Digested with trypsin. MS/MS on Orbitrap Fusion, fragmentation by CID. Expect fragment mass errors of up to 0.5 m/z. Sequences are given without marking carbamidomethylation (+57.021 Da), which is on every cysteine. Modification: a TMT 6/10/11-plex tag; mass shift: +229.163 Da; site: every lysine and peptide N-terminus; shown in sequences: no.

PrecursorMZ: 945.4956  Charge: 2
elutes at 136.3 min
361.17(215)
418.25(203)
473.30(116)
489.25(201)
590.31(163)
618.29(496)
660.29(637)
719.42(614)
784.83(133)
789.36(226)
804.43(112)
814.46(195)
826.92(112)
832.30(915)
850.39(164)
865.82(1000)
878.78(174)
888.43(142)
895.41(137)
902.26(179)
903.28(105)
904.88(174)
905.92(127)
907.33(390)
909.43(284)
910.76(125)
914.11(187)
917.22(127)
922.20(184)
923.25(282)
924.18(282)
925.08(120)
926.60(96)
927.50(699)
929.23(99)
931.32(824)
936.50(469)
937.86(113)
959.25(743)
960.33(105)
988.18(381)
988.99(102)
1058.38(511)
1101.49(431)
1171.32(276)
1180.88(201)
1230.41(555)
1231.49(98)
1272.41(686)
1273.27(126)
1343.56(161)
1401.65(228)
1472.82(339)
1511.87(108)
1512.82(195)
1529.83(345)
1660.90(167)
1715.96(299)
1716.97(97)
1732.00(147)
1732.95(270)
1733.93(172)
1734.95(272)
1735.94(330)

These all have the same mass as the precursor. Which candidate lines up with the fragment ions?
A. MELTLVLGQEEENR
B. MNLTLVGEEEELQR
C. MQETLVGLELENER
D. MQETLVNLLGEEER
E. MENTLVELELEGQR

Answer: C
Matched b and y ion counts: 7 for A, 4 for B, 22 for C, 13 for D and 6 for E.

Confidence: secure, 99%
Annotated peaks:
* 832.30 = b5
* 931.32 = b6
* 959.25 = y8
* 1272.41 = y11
* 660.29 = y5
* 719.42 = b4
* 1230.41 = b9
* 1058.38 = y9
* 618.29 = b3
* 936.50 = precursor-H2O(2+)
* 1101.49 = b8
* 988.18 = b7
* 1529.83 = y13
* 1472.82 = b11
* 1715.96 = b13
* 1171.32 = y10
* 1401.65 = y12
* 789.36 = y6
* 361.17 = b1
* 418.25 = y3
* 489.25 = b2
* 814.46 = b5-H2O
* 902.26 = y7
* 590.31 = a3
* 1343.56 = b10
* 1273.27 = y11 iso1
* 804.43 = a5
* 960.33 = y8 iso1
* 903.28 = y7 iso1
* 988.99 = b7 iso1
* 1231.49 = b9 iso1
* 1716.97 = b13 iso1